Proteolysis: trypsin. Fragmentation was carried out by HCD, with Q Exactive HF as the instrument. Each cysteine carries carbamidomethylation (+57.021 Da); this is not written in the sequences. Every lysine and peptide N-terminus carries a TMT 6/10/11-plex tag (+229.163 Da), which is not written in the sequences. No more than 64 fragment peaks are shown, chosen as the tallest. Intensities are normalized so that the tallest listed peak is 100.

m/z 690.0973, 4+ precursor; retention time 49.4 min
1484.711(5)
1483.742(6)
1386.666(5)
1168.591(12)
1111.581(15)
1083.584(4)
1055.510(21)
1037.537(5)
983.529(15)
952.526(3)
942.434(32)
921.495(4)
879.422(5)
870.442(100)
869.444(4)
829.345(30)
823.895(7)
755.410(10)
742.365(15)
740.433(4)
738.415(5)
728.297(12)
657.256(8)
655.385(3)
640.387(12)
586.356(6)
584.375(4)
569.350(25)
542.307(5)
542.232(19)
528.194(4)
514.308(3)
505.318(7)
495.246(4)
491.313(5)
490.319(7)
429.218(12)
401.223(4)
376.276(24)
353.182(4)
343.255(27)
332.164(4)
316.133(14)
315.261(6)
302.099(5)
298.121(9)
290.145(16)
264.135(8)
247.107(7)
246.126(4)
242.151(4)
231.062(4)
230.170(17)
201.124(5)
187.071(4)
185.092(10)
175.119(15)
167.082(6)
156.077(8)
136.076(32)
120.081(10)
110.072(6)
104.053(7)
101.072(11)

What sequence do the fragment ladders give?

Since the precursor at m/z 690.0973 has charge 4+, its neutral mass is 2756.360 Da.

Take water plus a proton (19.018) as the start and read the y series from the C-terminus:
y1 175.119: +156.101 = R
y2 290.145: +115.026 = D
y4 542.232: +252.087 = maybe D + H; order not shown
y5 657.256: +115.024 = D
y6 728.297: +71.041 = A
y7 829.345: +101.048 = T
y8 942.434: +113.089 = L/I
y9 1055.510: +113.076 = L/I
y10 1168.591: +113.081 = L/I
y12 1386.666: +218.075 = maybe A + M(+15.99), or M + S; order not shown
What remains between the final y ion and the whole peptide (MH+)? 1370.70 = residues left unassigned

b series (read from the N-terminus; start 1.007, a proton):
b1 343.255: +342.248 = L/I with the terminal +229.16
b3 569.350: +226.095 = maybe E + P; order not shown
b4 640.387: +71.037 = A
b5 755.410: +115.023 = D
b6 870.442: +115.032 = D
b7 983.529: +113.087 = L/I
b8 1111.581: +128.052 = Q

From b 1111.581, y 1386.666 and the neutral mass: 260.13 = maybe L/I + M(+15.99), or P + Y; order not shown

What the steps support is L(226.095 Da)ADDLQ(260.13 Da)(218.075 Da)LLLTAD(252.087 Da)DR; they leave the rest open. Leu and Ile weigh the same, so both are written L.

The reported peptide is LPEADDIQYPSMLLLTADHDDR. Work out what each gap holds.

- PE: calculated 226.095, observed 226.095
- YP: calculated 260.116, observed 260.13
- SM: calculated 218.073, observed 218.075
- HD: calculated 252.086, observed 252.087
Its calculated mass is 2756.353 Da, and the precursor gives 2756.360.

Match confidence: 99%
Marked peaks:
| m/z | ion |
|---|---|
| 175.119 | y1+ |
| 290.145 | y2+ |
| 542.232 | y4+ |
| 657.256 | y5+ |
| 728.297 | y6+ |
| 829.345 | y7+ |
| 942.434 | y8+ |
| 1055.510 | y9+ |
| 1168.591 | y10+ |
| 1386.666 | y12+ |
| 742.365 | y13++ |
| 495.246 | y13+++ |
| 823.895 | y14++ |
| 343.255 | b1+ |
| 569.350 | b3+ |
| 640.387 | b4+ |
| 755.410 | b5+ |
| 870.442 | b6+ |
| 983.529 | b7+ |
| 1111.581 | b8+ |
| 879.422 | y15-NH3++ |
| 315.261 | a1+ |
| 1083.584 | a8+ |
| 167.082 | internal-PS-H2O |
| 185.092 | internal-PS |
| 187.071 | internal-AD |
| 231.062 | internal-DD |
| 242.151 | internal-IQ |
| 298.121 | internal-PSM-H2O |
| 302.099 | internal-ADD |
| 316.133 | internal-PSM |
| 332.164 | internal-SML |
| 429.218 | internal-PSML |
| 528.194 | internal-PEADD |
| 655.385 | internal-PSMLLL |
| 101.072 | imm(Q) |
| 104.053 | imm(M) |
| 110.072 | imm(H) |
| 136.076 | imm(Y) |
| 230.170 | cleaved tag |